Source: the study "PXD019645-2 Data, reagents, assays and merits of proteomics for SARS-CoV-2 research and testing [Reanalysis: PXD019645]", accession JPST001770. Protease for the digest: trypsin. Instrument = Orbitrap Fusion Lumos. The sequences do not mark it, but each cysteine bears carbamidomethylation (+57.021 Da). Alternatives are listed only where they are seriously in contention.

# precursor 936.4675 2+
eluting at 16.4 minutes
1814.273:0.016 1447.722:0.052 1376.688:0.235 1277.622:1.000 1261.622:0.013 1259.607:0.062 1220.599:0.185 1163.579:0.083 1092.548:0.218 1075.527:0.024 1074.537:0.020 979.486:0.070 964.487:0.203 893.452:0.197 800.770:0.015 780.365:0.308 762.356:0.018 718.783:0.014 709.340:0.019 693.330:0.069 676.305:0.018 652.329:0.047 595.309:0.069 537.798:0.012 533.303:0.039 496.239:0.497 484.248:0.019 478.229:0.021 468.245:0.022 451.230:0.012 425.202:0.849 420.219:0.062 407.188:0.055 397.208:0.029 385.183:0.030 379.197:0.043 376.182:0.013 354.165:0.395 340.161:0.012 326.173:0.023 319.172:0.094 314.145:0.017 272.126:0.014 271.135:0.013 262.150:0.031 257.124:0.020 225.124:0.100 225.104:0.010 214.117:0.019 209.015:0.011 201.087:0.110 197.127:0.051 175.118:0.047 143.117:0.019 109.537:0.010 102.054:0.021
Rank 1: (pyro)-QLEAAVGGAQALSCLTGSR
ID confidence: 99%
Modifications: cyclisation to pyroglutamate on the N-terminus; Chemical formula: C77H130N24O28S; Theoretical neutral mass: 1870.9207 Da; Precursor error: -0.1 ppm; Neutral mass: 1870.920 Da
Assignments: 1277.62 [y13], 425.20 [b4], 496.24 [b5], 354.17 [b3], 780.37 [y7], 1376.69 [y14], 964.49 [y9], 893.45 [y8], 1220.60 [y12], 201.09 [int EA], 225.12 [b2], 319.17 [y3], 1163.58 [y11], 979.49 [b11], 693.33 [y6], 595.31 [b6], 420.22 [y4], 1259.61 [y13-H2O], 407.19 [b4-H2O], 1447.72 [y15], 197.13 [a2], 175.12 [y1], 652.33 [b7], 533.30 [y5], 262.15 [y2], 397.21 [a4], 1075.53 [b12-NH3], 326.17 [a3], 468.25 [a5], 478.23 [b5-H2O], 102.05 [Imm-E], 257.12 [int GAQ], 214.12 [int VGG], 709.34 [b8], 762.36 [y7-H2O], 676.31 [y6-NH3], 314.15 [int GGAQ], 272.13 [int EAA]